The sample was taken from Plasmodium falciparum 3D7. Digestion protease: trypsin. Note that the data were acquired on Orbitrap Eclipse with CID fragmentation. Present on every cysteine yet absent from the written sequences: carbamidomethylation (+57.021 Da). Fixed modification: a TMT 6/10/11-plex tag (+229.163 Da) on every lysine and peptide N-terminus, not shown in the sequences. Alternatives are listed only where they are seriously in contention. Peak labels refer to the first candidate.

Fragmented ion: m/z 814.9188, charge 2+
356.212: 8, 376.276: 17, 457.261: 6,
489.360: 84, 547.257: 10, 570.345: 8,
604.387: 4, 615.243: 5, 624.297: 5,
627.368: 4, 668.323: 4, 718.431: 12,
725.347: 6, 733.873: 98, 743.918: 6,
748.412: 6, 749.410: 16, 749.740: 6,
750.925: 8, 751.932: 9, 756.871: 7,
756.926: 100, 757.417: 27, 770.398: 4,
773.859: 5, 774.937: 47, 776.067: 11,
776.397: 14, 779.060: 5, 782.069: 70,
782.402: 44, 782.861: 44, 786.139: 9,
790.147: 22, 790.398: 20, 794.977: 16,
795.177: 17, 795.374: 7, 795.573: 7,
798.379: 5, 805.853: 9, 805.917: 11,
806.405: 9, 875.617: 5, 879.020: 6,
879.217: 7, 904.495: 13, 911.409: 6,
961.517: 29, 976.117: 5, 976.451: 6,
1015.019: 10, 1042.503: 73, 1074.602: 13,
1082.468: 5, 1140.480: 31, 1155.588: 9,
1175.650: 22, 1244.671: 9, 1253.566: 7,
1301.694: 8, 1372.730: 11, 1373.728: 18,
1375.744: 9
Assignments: 376.276 is y1+ +K, 489.360 is y2+ +L, 604.387 is y3+ +D, 718.431 is y4+ +N, 904.495 is y6+ +GE, 961.517 is y7+ +G, 1074.602 is y8+ +L, 1175.650 is y9+ +T, 668.323 is b4+, 725.347 is b5+ +G, 911.409 is b7+ +GE, 1140.480 is b9+ +ND, 1253.566 is b10+ +L, 1244.671 is y10-H3PO4+, 356.212 is b2-H3PO4+, 457.261 is b3-H3PO4+, 570.345 is b4-H3PO4+, 627.368 is b5-H3PO4+, 1042.503 is b9-H3PO4+, 1155.588 is b10-H3PO4+, 805.917 is precursor-H2O++, 806.405 is precursor-NH3++
Candidates, best first:
1) GS[+79.9663]TLGGENDLK [0.98]
PTMs: phosphorylation on S2
Molecular formula: C60[13C]8H116N15[15N]2O26P
Theoretical neutral mass: 1627.8224 Da
Backbone bonds with an ion: 8 of 10
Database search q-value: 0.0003
Source protein: Mannose-6-phosphate isomerase, putative (PF3D7_0801800, Q8IAL6)
Position in protein: 212-222
Species: Plasmodium falciparum
Measured neutral mass: 1627.823 Da
Stretches of unproven order: G1-S2, G6-E7